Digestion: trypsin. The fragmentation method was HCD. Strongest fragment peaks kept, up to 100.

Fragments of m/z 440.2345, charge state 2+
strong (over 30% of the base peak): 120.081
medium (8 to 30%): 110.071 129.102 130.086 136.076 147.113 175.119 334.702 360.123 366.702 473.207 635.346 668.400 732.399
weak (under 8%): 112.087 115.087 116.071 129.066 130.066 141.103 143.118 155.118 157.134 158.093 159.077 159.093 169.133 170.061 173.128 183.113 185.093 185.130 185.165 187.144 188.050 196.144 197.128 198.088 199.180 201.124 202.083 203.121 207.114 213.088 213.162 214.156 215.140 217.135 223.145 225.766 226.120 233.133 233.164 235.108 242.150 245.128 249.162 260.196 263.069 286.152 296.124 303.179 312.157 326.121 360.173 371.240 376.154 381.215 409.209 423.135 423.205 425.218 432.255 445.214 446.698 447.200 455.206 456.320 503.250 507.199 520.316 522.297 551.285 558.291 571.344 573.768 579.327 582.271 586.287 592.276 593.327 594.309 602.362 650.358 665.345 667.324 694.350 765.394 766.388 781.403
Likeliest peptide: FPDM[+15.9949]IIK
How sure: near certain, 99%
Other possibilities: n/a
Mods: oxidation on M4
Molecular formula: C41H66N8O11S
Theoretical neutral mass: 878.4572 Da
Mass error: -3.1 ppm
Matched intensity: 52%
Backbone bonds with an ion: 6 of 6
Observed mass: 878.454 Da
Residues whose order the peaks leave open: none
Matched peaks: y1 147.113, y2 260.196, y4 520.316, y5 635.346, y6 732.399, y6^2+ 366.702, b2 245.128, b4 507.199, y1-H2O 129.102, y1-NH3 130.086, y4-CH4SO 456.320, y5-CH4SO 571.344, y6-CH4SO 668.400, y6-CH4SO^2+ 334.702, a2 217.135, int PDM[+15.9949] 360.123, int DM[+15.9949]I 376.154, int PDM[+15.9949]I 473.207, int PDM[+15.9949]II 586.287, immonium F 120.081